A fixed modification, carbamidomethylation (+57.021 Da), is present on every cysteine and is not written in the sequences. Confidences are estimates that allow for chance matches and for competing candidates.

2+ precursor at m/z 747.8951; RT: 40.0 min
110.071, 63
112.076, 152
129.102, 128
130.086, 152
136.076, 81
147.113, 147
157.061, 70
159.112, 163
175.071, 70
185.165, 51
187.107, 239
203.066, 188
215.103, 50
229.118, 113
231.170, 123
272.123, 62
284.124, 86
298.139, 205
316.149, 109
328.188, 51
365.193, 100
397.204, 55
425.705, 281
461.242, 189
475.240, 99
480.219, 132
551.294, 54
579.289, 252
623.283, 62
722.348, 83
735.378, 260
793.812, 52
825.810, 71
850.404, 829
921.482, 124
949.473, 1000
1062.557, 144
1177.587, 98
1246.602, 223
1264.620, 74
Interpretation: GAVHDVK[+27.9949]DVLDSVL - probable
Molecular formula: C65H107N17O23 | Calculated mass: 1493.7726 Da | Intensity explained: 79% | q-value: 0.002 | From protein: Dermcidin (DCD, P81605) | Protein's organism: Homo sapiens | Measured neutral mass: 1493.776 Da
Peak assignments:
110.071,H immonium
159.112,int SV-CO
175.071,int DS-CO
187.107,int SV
203.066,int DS
215.103,int DV
229.118,int LD
231.170,y2
272.123,int K[+27.9949]D
298.139,int LDS-H2O
316.149,int LDS
328.188,int DVL
365.193,b4
425.705,b8²⁺
475.240,b9²⁺
480.219,b5
551.294,a6
579.289,b6
735.378,b7
850.404,b8
921.482,a9
949.473,b9
1062.557,b10
1177.587,b11
1246.602,b12-H2O
1264.620,b12

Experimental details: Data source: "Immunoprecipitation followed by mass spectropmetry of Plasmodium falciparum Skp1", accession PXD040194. Derived from Plasmodium falciparum 3D7. The proteins had been digested by trypsin. Acquired on Q Exactive HF with HCD.